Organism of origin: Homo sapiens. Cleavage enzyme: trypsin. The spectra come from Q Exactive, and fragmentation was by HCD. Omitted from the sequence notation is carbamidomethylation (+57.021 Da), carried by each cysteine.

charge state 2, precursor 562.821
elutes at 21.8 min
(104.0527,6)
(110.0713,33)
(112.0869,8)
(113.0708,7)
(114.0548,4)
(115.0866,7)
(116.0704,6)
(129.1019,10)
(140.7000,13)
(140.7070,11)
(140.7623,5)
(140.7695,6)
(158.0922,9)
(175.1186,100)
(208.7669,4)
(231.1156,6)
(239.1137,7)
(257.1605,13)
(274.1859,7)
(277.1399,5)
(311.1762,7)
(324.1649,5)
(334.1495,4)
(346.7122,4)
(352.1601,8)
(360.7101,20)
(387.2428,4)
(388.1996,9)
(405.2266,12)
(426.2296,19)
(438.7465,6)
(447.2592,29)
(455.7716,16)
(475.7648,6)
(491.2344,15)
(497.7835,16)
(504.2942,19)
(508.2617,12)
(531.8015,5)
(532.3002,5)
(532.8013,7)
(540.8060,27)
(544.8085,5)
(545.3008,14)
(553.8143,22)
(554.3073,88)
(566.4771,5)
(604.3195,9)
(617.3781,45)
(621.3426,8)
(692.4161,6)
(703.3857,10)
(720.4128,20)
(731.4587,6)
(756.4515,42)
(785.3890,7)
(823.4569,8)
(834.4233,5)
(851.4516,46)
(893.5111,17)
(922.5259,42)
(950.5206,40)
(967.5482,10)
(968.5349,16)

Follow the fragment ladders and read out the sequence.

The precursor, m/z 562.821 with charge state 2+, has neutral mass 1123.627 Da.

y-ion series, C-terminus onward, starting at 19.018 (water plus a proton):
y1 175.1186: +156.1008 = R
y2 274.1859: +99.0673 = V
y3 405.2266: +131.0407 = M
y4 504.2942: +99.0676 = V
y5 617.3781: +113.0839 = L/I
Last y ion to MH+: 507.26 = a gap, left open

The b-ion series, read from the N-terminus, with a start of 1.007 (one proton):
b1 114.0548: +113.0475 = A with the terminal +42.01
b3 352.1601: +238.1053 = tentatively H + T, order unknown
b4 508.2617: +156.1016 = R
b5 621.3426: +113.0809 = L/I
b6 720.4128: +99.0702 = V
b7 851.4516: +131.0388 = M
b8 950.5206: +99.0690 = V
Last b -> MH+ - H2O (whole peptide): 156.10 = R

Sequence with mass gaps: [+42.0106]-A[238.1053 Da]RLVMVR. Mass does not tell L from I, so L stands for either.

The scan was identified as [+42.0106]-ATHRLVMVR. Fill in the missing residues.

Gap 238.1053 -> TH (238.107)
The whole peptide comes to 1123.628 Da, against 1123.627 measured.

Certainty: firm, 99%
Peak assignments: {"104.0527": "immonium M", "110.0713": "immonium H", "112.0869": "immonium R-NH3", "114.0548": "b1", "158.0922": "y1-NH3", "175.1186": "y1", "231.1156": "internal-VM", "239.1137": "internal-TH", "257.1605": "y2-NH3", "274.1859": "y2", "311.1762": "b5^2", "324.1649": "a3", "334.1495": "b3-H2O", "352.1601": "b3", "360.7101": "b6^2", "387.2428": "y6^2", "388.1996": "y3-NH3", "405.2266": "y3", "426.2296": "b7^2", "447.2592": "y7-NH3^2", "455.7716": "y7^2", "475.7648": "b8^2", "491.2344": "b4-NH3", "497.7835": "y8-NH3^2", "504.2942": "y4", "508.2617": "b4", "553.8143": "precursor-H2O^2", "554.3073": "precursor-NH3^2", "604.3195": "b5-NH3", "617.3781": "y5", "621.3426": "b5", "692.4161": "a6", "703.3857": "b6-NH3", "720.4128": "b6", "756.4515": "y6-NH3", "823.4569": "a7", "834.4233": "b7-NH3", "851.4516": "b7", "893.5111": "y7-NH3", "922.5259": "a8", "950.5206": "b8"}